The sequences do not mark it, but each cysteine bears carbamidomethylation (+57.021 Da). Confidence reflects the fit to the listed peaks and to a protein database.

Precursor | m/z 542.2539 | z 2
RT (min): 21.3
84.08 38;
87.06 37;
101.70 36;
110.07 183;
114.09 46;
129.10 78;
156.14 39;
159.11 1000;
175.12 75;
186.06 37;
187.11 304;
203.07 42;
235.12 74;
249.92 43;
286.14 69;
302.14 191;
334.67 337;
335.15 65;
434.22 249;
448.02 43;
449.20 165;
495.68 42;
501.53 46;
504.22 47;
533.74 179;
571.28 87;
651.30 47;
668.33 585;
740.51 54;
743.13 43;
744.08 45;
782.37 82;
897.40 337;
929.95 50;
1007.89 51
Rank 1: SVDNPHVCR
P(correct): 99%
PTMs: only the fixed ones; Monoisotopic mass: 1082.4927 Da; Intensity explained: 84%; Bonds covered: 7 of 8; Neutral mass: 1082.493 Da
Peak annotations: 87.06 imm. N; 110.07 imm. H; 159.11 a2; 175.12 y1; 187.11 b2; 235.12 int. PH; 286.14 y4(2+); 302.14 b3; 334.67 y5(2+); 335.15 y2; 434.22 y3; 449.20 y7(2+); 533.74 prec-NH3(2+); 571.28 y4; 651.30 y5-NH3; 668.33 y5; 782.37 y6; 897.40 y7

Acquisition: This one is from Homo sapiens. Fragmentation was carried out by HCD.